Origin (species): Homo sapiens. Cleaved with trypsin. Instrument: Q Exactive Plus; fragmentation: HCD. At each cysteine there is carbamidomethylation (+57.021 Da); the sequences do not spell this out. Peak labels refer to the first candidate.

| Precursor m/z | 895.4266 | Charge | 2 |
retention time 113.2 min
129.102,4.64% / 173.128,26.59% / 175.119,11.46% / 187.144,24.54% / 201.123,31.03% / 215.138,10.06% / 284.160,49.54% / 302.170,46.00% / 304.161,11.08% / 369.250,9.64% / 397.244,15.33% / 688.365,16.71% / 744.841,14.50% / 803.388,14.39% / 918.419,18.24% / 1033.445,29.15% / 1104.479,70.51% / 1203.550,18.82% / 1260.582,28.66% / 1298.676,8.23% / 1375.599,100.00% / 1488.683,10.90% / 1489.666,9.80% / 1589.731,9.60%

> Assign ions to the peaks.
175.119  y1
304.161  y2
688.365  y6
803.388  y7
918.419  y8
1033.445  y9
1104.479  y10
1203.550  y11
1260.582  y12
1375.599  y13
1488.683  y14
744.841  y14++
1589.731  y15
201.123  b2
302.170  b3
284.160  b3-H2O
397.244  b4-H2O
173.128  a2
187.144  LT-CO internal
215.138  LT internal

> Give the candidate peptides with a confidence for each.
SLTIN(+0.98)GVADDDALAEER - very strong, 99%

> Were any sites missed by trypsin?
There are none.